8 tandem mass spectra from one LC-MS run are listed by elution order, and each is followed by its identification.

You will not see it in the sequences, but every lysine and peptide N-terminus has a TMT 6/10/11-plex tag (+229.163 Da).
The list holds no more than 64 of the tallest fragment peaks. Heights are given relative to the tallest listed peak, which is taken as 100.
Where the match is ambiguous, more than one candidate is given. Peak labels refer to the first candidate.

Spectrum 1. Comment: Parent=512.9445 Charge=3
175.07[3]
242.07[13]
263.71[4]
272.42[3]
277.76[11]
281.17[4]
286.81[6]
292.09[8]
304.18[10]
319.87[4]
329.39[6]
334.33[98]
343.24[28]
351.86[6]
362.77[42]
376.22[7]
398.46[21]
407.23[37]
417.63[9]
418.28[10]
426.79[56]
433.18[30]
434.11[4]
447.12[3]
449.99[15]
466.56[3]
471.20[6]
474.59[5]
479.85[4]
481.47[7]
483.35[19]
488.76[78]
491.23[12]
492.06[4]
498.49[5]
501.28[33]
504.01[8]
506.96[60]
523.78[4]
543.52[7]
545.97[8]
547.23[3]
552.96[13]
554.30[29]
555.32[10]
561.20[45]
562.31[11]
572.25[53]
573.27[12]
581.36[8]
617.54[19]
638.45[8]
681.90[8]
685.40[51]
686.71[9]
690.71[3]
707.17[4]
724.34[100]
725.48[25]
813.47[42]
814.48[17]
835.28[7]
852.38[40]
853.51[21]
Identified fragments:
m/z 175.07: y1 +R
m/z 304.18: y2 +E
m/z 433.18: y3 +E
m/z 561.20: y4 +Q
m/z 281.17: y4++
m/z 724.34: y5 +Y
m/z 362.77: y5++
m/z 852.38: y6 +Q
m/z 426.79: y6++
m/z 483.35: y7++ +I
m/z 471.20: b2 +QL
m/z 572.25: b3 +T
m/z 685.40: b4 +I
m/z 343.24: b4++
m/z 813.47: b5 +Q
m/z 407.23: b5++
m/z 488.76: b6++ +Y
m/z 552.96: b7++ +Q
m/z 617.54: b8++ +E
m/z 681.90: b9++ +E
m/z 835.28: y6-NH3
m/z 417.63: y6-H2O++
m/z 581.36: y9-H2O++
m/z 554.30: b3-H2O
m/z 398.46: b5-H2O++
m/z 479.85: b6-H2O++
m/z 506.96: parent-H2O+++
m/z 434.11: y3 13C
m/z 562.31: y4 13C
m/z 573.27: b3 13C
m/z 725.48: y5 13C
m/z 814.48: b5 13C
m/z 853.51: y6 13C
First choice: QLTIQYQEER
Estimated probability: 99%
Other candidates: none close

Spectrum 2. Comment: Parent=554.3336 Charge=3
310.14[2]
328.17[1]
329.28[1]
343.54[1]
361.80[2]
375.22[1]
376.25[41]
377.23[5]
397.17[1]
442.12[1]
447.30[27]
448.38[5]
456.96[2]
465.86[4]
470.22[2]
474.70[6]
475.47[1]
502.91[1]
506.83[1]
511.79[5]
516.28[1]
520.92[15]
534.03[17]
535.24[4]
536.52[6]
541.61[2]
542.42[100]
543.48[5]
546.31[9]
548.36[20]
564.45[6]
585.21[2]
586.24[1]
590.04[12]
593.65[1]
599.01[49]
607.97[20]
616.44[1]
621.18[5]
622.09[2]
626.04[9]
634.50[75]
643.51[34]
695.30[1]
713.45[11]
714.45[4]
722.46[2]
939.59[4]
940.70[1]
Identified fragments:
m/z 376.25: y1 +K
m/z 447.30: y2 +A
m/z 474.70: y7++
m/z 713.45: b5
m/z 939.59: b7 +PE
m/z 520.92: b8++ +T
m/z 564.45: b9++ +S
m/z 607.97: b10++ +S
m/z 643.51: b11++ +A
m/z 465.86: y7-H2O++
m/z 511.79: b8-H2O++
m/z 599.01: b10-H2O++
m/z 634.50: b11-H2O++
m/z 548.36: parent-H2O+++
m/z 377.23: y1 13C
m/z 448.38: y2 13C
m/z 714.45: b5 13C
m/z 940.70: b7 13C
First choice: VILASPETSSAK
Estimated probability: 99%
Other candidates: none close

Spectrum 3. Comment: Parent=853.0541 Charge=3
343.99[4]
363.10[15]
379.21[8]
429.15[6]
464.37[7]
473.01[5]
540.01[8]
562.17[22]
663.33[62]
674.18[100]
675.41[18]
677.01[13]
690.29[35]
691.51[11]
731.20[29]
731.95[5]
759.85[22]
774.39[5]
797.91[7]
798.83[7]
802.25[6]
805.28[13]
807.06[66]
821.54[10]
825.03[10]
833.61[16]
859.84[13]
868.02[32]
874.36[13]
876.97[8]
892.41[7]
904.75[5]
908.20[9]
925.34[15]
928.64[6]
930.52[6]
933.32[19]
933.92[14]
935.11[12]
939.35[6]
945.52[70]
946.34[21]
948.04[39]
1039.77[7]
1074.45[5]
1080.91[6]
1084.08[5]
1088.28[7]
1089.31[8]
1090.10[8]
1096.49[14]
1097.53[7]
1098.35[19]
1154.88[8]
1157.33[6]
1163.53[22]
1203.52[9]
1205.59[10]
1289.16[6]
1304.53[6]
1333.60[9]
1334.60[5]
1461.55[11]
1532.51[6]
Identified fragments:
m/z 363.10: y3 +MGR
m/z 674.18: y6 +PDV
m/z 805.28: y7 +M
m/z 892.41: y8 +S
m/z 1096.49: y10 +GM[Oxidation]
m/z 677.01: y12++ +QQ
m/z 807.06: y14++ +PY
m/z 948.04: y17++ +PNA
m/z 343.99: b1 +N
m/z 562.17: b3 +SM
m/z 663.33: b4 +T
m/z 874.36: b6 +PN
m/z 945.52: b7 +A
m/z 1205.59: b9 +PY
m/z 1333.60: b10 +Q
m/z 1461.55: b11 +Q
m/z 731.20: b11++
m/z 759.85: b12++ +G
m/z 876.97: b14++ +M[Oxidation]S
m/z 1163.53: b19++
m/z 797.91: y14-H2O++
m/z 868.02: b14-H2O++
m/z 933.32: b15-H2O++
m/z 833.61: b13++ or y15-H2O++
m/z 1098.35: b18++ or y20-H2O++
m/z 946.34: b7 13C
m/z 1097.53: y10 13C
m/z 1334.60: b10 13C
First choice: NSMTPNAPYQQGM[Oxidation]SMPDVMGR
Estimated probability: 95%
Other candidates: none close

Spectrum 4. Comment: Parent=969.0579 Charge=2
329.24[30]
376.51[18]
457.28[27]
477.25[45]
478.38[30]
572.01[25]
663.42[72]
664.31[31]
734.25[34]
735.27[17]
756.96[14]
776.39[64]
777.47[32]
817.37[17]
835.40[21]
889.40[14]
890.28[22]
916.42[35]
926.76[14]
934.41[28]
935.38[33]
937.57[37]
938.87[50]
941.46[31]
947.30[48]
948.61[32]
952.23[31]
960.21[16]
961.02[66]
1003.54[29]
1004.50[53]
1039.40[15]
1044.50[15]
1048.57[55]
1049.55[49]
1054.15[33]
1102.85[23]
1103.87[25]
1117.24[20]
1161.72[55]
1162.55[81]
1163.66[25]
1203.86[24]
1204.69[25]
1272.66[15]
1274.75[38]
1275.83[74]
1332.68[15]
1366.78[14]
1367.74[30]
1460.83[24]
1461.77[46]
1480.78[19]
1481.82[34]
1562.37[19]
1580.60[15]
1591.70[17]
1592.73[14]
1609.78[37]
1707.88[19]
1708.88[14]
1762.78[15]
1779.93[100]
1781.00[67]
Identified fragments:
m/z 376.51: y1 +K
m/z 477.25: y2 +T
m/z 663.42: y4 +GE
m/z 776.39: y5 +L
m/z 889.40: y6 +I
m/z 1003.54: y7 +N
m/z 1102.85: y8 +V
m/z 1203.86: y9 +T
m/z 1366.78: y10 +Y
m/z 1480.78: y11 +N
m/z 329.24: b1 +V
m/z 457.28: b2 +Q
m/z 734.25: b4 +NY
m/z 835.40: b5 +T
m/z 934.41: b6 +V
m/z 1048.57: b7 +N
m/z 1161.72: b8 +I
m/z 1274.75: b9 +L
m/z 1460.83: b11 +GE
m/z 817.37: b5-H2O
m/z 916.42: b6-H2O
m/z 960.21: parent-H2O++
m/z 961.02: parent-NH3++
m/z 664.31: y4 13C
m/z 735.27: b4 13C
m/z 777.47: y5 13C
First choice: VQNYTVNILGETK
Estimated probability: 99%
Other candidates: none close

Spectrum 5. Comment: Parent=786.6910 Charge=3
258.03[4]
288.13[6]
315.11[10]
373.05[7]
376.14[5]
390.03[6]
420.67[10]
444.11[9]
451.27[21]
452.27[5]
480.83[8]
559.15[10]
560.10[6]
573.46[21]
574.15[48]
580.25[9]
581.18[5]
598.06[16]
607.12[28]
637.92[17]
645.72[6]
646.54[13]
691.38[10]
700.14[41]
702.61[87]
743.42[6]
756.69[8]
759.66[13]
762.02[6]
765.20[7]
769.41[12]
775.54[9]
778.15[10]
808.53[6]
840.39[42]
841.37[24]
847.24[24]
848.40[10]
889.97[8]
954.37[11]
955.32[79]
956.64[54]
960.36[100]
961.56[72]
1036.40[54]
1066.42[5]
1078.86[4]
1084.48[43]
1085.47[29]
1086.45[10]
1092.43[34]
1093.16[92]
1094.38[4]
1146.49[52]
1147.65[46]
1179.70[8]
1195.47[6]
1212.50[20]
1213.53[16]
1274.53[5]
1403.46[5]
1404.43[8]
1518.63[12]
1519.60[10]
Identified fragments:
m/z 288.13: y2 +IR
m/z 451.27: y3 +Y
m/z 580.25: y4 +E
m/z 743.42: y5 +Y
m/z 840.39: y6 +P
m/z 420.67: y6++
m/z 955.32: y7 +D
m/z 1084.48: y8 +E
m/z 1212.50: y9 +Q
m/z 607.12: y9++
m/z 700.14: y10++ +W
m/z 756.69: y11++ +L
m/z 847.24: b5
m/z 960.36: b6 +L
m/z 480.83: b6++
m/z 1146.49: b7 +W
m/z 1274.53: b8 +Q
m/z 637.92: b8++
m/z 1403.46: b9 +E
m/z 702.61: b9++
m/z 1518.63: b10 +D
m/z 759.66: b10++
m/z 808.53: b11++ +P
m/z 889.97: b12++ +Y
m/z 954.37: b13++ +E
m/z 1036.40: b14++ +Y
m/z 1092.43: b15++ +I
m/z 1066.42: y8-H2O
m/z 1195.47: y9-NH3
m/z 452.27: y3 13C
m/z 841.37: y6 13C
m/z 848.40: b5 13C
m/z 961.56: b6 13C
m/z 1085.47: y8 13C
m/z 1147.65: b7 13C
m/z 1213.53: y9 13C
m/z 1519.60: b10 13C
First choice: DEDEELWQEDPYEYIR
Estimated probability: 99%
Other candidates: none close

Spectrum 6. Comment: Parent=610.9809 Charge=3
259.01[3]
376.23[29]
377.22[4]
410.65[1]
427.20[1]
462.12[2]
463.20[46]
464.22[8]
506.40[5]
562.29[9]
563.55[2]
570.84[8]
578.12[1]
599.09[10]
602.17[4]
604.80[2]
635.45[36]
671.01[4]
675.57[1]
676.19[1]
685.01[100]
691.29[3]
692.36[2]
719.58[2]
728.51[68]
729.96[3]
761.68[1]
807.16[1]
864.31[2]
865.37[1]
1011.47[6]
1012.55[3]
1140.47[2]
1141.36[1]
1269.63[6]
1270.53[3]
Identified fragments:
m/z 376.23: y1 +K
m/z 463.20: y2 +S
m/z 562.29: y3 +V
m/z 691.29: y4 +E
m/z 692.36: b3 +EFW
m/z 864.31: b5 +DG
m/z 1011.47: b6 +F
m/z 1140.47: b7 +E
m/z 1269.63: b8 +E
m/z 635.45: b8++
m/z 685.01: b9++ +V
m/z 728.51: b10++ +S
m/z 377.22: y1 13C
m/z 464.22: y2 13C
m/z 865.37: b5 13C
m/z 1012.55: b6 13C
m/z 1141.36: b7 13C
m/z 1270.53: b8 13C
First choice: EFWDGFEEVSK
Estimated probability: 99%
Other candidates: none close

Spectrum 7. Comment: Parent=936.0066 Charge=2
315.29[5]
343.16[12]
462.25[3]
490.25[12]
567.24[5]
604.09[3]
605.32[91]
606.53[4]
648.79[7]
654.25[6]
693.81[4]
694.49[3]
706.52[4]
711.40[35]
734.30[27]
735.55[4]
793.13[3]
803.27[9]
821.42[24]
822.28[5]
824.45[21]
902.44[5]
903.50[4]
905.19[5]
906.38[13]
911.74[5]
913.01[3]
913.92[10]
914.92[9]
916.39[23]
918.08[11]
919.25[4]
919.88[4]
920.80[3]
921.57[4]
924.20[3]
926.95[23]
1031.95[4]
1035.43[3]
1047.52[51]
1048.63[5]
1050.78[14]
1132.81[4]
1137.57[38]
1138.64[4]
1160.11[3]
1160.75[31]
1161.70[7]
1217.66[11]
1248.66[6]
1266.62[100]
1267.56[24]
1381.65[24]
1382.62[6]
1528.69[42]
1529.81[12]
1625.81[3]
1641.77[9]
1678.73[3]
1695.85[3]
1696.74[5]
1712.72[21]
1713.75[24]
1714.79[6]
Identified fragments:
m/z 567.24: y5
m/z 654.25: y6 +S
m/z 711.40: y7 +G
m/z 824.45: y8 +I
m/z 1137.57: y11 +SIL
m/z 1266.62: y12 +E
m/z 1381.65: y13 +D
m/z 1528.69: y14 +F
m/z 343.16: b1 +L
m/z 490.25: b2 +F
m/z 605.32: b3 +D
m/z 734.30: b4 +E
m/z 821.42: b5 +S
m/z 1047.52: b7 +IL
m/z 1160.75: b8 +I
m/z 1217.66: b9 +G
m/z 1625.81: b13
m/z 1696.74: b14 +A
m/z 1248.66: y12-H2O
m/z 803.27: b5-H2O
m/z 916.39: b6-H2O
m/z 1678.73: b14-H2O
m/z 315.29: a1
m/z 462.25: a2
m/z 906.38: a6
m/z 926.95: parent-H2O++
m/z 822.28: b5 13C
m/z 1048.63: b7 13C
m/z 1138.64: y11 13C
m/z 1161.70: b8 13C
m/z 1267.56: y12 13C
m/z 1382.62: y13 13C
m/z 1529.81: y14 13C
First choice: LFDESILIGSGYTAR
Estimated probability: 99%
Other candidates: none close

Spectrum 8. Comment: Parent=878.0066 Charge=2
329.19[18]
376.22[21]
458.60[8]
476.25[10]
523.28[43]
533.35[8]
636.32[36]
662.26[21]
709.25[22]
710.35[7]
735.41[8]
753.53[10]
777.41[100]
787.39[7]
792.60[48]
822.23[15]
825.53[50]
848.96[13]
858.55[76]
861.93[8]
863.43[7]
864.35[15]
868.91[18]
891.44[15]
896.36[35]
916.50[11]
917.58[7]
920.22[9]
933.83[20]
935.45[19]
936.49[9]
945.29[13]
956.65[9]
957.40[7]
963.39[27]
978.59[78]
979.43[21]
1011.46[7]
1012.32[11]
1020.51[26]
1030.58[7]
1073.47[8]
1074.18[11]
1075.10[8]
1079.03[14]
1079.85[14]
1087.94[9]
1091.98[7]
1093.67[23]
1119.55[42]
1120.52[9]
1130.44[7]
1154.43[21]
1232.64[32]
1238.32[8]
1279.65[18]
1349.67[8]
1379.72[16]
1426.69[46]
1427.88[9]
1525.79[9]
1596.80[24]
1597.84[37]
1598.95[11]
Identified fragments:
m/z 376.22: y1 +K
m/z 523.28: y2 +F
m/z 636.32: y3 +I
m/z 735.41: y4 +V
m/z 792.60: y5 +G
m/z 891.44: y6 +V
m/z 978.59: y7 +S
m/z 1093.67: y8 +D
m/z 1279.65: y10 +GE
m/z 1426.69: y11 +F
m/z 329.19: b1 +V
m/z 476.25: b2 +F
m/z 533.35: b3 +G
m/z 662.26: b4 +E
m/z 777.41: b5 +D
m/z 864.35: b6 +S
m/z 963.39: b7 +V
m/z 1020.51: b8 +G
m/z 1119.55: b9 +V
m/z 1232.64: b10 +I
m/z 1379.72: b11 +F
m/z 935.45: a7
m/z 868.91: parent-H2O++
m/z 979.43: y7 13C
m/z 1120.52: b9 13C
m/z 1427.88: y11 13C
First choice: VFGEDSVGVIFK
Estimated probability: 99%
Other candidates: none close

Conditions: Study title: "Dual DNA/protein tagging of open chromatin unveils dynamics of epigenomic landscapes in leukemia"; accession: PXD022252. Organism: Homo sapiens. Conditions of this sample: material: nuclear lysate; extract: streptavidin enrichment of biotin-tagged chromatin proteins. Enzyme: trypsin. The fragmentation method was CID, and the measurements were made on LTQ Orbitrap. Expect fragment mass errors of up to 0.5 m/z.